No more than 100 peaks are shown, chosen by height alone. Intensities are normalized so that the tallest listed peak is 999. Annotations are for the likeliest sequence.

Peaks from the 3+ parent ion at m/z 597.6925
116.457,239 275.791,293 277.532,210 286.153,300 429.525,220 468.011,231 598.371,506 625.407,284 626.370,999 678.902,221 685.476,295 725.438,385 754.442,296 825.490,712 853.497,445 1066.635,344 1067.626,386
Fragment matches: y2 at 286.15; y5 at 625.41; y6 at 754.44; y7 at 825.49; y9 at 1066.64; b7 at 626.37; b8 at 725.44; b9 at 853.50; a7 at 598.37
Interpretation: KGAALNAVQIAELLLE[-18.0106]R
Confidence: low, 40%

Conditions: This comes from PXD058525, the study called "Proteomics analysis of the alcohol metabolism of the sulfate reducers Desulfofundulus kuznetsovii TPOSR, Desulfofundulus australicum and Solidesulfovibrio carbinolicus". Experimental condition: material: cells; genotype: wild type; treatment: electron donor: methanol; dose: 20 mM; medium: sulfate basal medium with cobalt and vitamin B12; time: mid-exponential phase. Enzyme: trypsin. MS/MS on Orbitrap Exploris 480, fragmentation by HCD.